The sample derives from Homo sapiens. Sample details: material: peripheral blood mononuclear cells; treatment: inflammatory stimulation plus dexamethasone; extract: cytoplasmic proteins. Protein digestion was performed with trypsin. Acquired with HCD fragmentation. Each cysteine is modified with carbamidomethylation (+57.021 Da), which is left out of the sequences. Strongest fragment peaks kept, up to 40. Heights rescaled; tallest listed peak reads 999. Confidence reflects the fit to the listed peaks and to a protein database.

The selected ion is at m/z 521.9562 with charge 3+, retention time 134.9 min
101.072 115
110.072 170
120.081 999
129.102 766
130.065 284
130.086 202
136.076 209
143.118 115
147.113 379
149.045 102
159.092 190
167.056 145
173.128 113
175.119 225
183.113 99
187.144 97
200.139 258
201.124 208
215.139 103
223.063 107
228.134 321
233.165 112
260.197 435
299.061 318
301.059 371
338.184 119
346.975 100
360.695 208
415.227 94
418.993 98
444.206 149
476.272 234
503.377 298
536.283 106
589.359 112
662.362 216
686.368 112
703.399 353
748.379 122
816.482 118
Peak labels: y1 +K 147.113, y2 +I 260.197, y4 +TD 476.272, y5 +I 589.359, y6 +N 703.399, y7 +I 816.482, b4 415.227, b6 +WF 748.379, y1-H2O 129.102, y1-NH3 130.086, y6-NH3 686.368, b9-NH3^2 536.283, internal-NITD 444.206, immonium Q 101.072, immonium F 120.081, immonium W 159.092
Peptide: ASKQWFINITDIK
Chance of being right: 0.98
Alternatives: none
Modifications: none
Calculated mass: 1562.8457 Da
Mass error: +0.7 ppm
Backbone bonds with an ion: 7 of 12
Precursor neutral mass: 1562.847 Da